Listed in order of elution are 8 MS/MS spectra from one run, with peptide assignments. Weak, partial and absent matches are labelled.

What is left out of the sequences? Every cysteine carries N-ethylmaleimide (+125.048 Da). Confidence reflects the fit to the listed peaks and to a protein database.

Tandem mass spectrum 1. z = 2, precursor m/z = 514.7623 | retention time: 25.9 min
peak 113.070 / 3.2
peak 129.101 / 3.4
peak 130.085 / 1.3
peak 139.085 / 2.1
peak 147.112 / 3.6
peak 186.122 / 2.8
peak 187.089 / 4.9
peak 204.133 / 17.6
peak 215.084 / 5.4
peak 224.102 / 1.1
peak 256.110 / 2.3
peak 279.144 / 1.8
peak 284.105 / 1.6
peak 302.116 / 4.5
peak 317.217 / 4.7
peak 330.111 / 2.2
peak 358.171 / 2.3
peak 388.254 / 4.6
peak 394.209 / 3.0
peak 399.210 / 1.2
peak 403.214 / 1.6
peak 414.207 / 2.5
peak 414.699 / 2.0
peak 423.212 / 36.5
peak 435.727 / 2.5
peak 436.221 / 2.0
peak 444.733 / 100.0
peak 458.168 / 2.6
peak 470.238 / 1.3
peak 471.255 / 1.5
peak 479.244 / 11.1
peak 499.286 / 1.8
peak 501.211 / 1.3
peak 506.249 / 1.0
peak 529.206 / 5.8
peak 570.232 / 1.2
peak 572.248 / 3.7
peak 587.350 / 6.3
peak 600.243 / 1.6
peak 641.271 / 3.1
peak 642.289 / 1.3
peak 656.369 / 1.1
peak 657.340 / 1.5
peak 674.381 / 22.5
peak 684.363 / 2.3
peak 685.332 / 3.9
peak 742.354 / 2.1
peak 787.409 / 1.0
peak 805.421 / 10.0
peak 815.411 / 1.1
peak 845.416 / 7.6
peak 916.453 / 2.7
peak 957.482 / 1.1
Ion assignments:
- y1 +K, 147.112
- y2 +G, 204.133
- y9, 957.482
- y9^2+, 479.244
- y1-H2O, 129.101
- y1-NH3, 130.085
- y2-H2O, 186.122
- precursor-NH3^2+, 506.249
Match: AIGANCLGGK
Probability correct: 30%
Other candidates: another sequence or form (70%)

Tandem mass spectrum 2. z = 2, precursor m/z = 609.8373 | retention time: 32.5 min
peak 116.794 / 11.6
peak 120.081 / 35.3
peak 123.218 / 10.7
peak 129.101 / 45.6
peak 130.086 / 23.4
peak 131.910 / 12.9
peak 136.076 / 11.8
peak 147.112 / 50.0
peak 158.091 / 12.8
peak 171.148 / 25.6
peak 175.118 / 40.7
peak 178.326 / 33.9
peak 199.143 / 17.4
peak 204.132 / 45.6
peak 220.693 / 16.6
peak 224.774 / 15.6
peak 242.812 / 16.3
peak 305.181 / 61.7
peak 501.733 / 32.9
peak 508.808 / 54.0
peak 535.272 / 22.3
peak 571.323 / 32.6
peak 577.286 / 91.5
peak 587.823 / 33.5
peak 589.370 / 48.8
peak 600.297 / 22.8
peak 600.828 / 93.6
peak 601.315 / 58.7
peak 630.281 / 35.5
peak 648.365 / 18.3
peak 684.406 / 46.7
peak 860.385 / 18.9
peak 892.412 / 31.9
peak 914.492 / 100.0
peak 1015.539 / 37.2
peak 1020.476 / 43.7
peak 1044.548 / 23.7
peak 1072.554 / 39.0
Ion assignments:
- y1 +K, 147.112
- y2 +G, 204.132
- y3 +T, 305.181
- y5 +TE, 535.272
- y6 +L, 648.365
- y9^2+ +RLV, 508.808
- b5, 571.323
- b6 +L, 684.406
- b8 +TE, 914.492
- b9 +T, 1015.539
- b10 +G, 1072.554
- y1-H2O, 129.101
- y1-NH3, 130.086
- precursor-H2O^2+, 600.828
- precursor-NH3^2+, 601.315
Match: SDRLVLTETGK
Probability correct: 95%
Monoisotopic mass: 1217.6616 Da | Order not shown by the fragments: S1-D2, R3-V5, T7-E8

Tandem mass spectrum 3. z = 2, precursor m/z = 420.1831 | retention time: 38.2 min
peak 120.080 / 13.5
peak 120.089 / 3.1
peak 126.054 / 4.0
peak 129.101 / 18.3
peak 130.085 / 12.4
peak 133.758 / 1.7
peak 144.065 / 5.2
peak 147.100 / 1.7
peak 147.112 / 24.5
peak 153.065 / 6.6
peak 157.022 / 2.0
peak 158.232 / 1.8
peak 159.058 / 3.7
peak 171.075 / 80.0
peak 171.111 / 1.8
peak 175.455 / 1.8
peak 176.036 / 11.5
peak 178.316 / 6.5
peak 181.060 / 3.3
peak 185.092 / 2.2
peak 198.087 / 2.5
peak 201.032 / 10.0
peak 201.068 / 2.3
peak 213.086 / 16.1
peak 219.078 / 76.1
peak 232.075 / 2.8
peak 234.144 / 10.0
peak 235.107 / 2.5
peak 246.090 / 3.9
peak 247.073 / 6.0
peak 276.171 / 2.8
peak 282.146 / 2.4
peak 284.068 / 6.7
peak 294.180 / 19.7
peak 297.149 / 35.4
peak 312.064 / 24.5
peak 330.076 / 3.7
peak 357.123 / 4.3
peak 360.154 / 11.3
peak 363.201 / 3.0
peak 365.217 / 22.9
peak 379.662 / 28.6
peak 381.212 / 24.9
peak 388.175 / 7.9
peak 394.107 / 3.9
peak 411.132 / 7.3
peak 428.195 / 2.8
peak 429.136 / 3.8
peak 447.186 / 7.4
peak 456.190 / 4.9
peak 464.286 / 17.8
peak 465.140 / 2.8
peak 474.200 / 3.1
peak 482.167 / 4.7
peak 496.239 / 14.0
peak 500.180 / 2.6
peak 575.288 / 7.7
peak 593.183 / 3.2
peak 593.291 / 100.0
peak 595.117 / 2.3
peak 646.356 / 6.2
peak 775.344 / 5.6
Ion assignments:
- y1 +K, 147.112
- y2 +S, 234.144
- y3 +F, 381.212
- y4 +D, 496.239
- y5 +P, 593.291
- y5^2+, 297.149
- b2 +DM, 247.073
- y1-H2O, 129.101
- y1-NH3, 130.085
- y3-H2O, 363.201
- y5-H2O, 575.288
- a2, 219.078
- internal PD-CO, 185.092
- internal PD, 213.086
- internal FS, 235.107
- internal PDF, 360.154
- internal PDFS, 447.186
- imm F, 120.080
Match: DMPDFSK
Probability correct: 90%
Monoisotopic mass: 838.3531 Da | Order not shown by the fragments: D1-M2

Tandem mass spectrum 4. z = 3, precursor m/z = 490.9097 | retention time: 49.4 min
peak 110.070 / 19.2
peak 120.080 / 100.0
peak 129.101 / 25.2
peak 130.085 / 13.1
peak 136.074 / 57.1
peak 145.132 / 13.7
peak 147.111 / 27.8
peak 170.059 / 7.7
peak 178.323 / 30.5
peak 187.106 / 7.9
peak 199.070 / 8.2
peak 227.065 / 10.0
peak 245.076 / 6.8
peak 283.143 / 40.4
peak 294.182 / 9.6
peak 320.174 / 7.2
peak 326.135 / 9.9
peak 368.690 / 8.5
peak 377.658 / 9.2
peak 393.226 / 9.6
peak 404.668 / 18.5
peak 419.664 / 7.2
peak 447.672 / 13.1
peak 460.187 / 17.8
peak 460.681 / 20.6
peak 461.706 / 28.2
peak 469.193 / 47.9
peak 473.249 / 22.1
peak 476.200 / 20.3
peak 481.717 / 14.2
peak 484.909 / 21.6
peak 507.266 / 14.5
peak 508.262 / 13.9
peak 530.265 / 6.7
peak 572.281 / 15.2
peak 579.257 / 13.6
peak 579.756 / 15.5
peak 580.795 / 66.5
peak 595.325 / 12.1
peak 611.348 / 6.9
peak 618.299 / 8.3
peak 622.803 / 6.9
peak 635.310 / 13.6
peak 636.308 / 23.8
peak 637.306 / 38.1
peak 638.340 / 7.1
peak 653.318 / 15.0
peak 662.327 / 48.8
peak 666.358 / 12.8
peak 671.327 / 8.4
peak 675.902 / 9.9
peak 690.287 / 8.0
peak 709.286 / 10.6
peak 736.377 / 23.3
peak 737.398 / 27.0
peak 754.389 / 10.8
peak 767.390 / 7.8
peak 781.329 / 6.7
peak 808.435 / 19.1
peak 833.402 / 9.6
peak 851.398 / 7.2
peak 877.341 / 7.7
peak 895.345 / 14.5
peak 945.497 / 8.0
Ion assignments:
- y1 +K, 147.111
- y2 +F, 294.182
- y5 +GPF, 595.325
- y6 +A, 666.358
- y7 +A, 737.398
- y8 +A, 808.435
- y9 +H, 945.497
- y9^2+, 473.249
- y10^2+ +N, 530.265
- y11^2+ +T, 580.795
- y12^2+ +Y, 662.327
- y1-H2O, 129.101
- y1-NH3, 130.085
- y11-NH3^2+, 572.281
- y12-H2O^2+, 653.318
- a2, 283.143
- precursor-H2O^3+, 484.909
- imm H, 110.070
- imm F, 120.080
- imm Y, 136.074
Match: FYTNHAAAGPFFK
Probability correct: 99%
Monoisotopic mass: 1469.7092 Da | Order not shown by the fragments: G9-F11

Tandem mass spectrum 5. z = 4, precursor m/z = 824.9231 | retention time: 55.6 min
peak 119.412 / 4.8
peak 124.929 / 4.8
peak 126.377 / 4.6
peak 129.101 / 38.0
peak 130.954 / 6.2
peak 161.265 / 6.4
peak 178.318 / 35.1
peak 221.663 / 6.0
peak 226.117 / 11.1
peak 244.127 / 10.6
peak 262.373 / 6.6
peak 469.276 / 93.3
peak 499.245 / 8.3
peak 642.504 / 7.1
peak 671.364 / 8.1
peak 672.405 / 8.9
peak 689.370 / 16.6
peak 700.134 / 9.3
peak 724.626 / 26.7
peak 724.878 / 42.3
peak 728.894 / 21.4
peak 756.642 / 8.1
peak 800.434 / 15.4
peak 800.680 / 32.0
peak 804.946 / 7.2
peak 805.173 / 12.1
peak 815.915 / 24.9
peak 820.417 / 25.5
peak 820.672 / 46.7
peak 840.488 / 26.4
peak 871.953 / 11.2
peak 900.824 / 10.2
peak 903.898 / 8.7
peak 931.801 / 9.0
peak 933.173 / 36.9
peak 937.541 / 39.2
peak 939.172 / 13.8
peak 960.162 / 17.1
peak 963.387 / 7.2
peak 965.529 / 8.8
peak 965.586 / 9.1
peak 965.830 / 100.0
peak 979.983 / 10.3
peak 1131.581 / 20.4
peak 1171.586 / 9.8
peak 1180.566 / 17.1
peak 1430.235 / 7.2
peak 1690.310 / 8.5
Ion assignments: -
Match: no confident match

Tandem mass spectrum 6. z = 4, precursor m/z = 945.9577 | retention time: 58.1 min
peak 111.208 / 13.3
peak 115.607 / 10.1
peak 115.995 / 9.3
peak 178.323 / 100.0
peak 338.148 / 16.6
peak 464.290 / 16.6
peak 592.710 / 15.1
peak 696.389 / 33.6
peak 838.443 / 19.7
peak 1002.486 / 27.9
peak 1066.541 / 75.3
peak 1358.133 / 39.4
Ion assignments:
- y6, 696.389
- y8 +AA, 838.443
- y10 +PM, 1066.541
- b17^2+, 1002.486
- b24^2+, 1358.133
Match: HTSQYGVIEGYLDQQRQPQQADTAPMAAPQAQPR
Probability correct: 60%
Other candidates: another sequence or form (40%)

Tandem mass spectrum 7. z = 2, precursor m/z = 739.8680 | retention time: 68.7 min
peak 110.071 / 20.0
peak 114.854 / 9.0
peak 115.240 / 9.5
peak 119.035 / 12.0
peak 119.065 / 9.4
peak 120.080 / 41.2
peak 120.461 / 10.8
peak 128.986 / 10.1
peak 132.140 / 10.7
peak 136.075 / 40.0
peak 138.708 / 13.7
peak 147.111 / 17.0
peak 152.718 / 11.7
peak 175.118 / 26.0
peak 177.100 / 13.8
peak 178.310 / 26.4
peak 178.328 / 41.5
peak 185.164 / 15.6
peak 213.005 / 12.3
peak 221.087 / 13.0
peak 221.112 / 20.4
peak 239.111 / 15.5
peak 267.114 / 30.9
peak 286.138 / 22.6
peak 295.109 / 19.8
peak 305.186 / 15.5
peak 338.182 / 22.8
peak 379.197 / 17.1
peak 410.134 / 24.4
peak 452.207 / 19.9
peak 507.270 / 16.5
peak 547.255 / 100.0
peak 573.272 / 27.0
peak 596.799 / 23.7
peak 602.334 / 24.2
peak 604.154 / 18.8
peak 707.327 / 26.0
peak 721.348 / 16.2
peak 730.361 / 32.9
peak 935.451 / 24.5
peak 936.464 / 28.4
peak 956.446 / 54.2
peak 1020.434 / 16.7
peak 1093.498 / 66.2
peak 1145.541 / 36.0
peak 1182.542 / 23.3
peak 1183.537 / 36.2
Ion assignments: -
Match: unidentified

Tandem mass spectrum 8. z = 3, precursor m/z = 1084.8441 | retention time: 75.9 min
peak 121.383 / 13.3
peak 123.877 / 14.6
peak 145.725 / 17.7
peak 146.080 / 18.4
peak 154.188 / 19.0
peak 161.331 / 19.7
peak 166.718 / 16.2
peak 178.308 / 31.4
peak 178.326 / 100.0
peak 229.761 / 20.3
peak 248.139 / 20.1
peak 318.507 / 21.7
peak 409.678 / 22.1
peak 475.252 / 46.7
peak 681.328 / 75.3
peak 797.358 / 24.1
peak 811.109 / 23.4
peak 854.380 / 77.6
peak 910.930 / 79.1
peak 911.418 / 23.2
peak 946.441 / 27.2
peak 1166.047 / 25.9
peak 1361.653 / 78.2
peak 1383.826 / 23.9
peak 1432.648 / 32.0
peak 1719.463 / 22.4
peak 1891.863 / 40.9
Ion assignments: -
Match: unidentified

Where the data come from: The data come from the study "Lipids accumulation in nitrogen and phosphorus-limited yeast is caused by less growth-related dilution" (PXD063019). Species in the dataset: Yarrowia lipolytica and Rhodotorula toruloides. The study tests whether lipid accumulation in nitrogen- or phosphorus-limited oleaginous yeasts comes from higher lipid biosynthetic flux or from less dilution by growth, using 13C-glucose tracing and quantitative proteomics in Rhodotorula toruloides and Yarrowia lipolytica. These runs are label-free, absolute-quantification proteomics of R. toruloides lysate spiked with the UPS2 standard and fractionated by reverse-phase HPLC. The sample: strain: IFO0880; material: cells; method: label-free data-dependent acquisition, Orbitrap Fusion Lumos. Cleaved with trypsin. Fragmentation = HCD.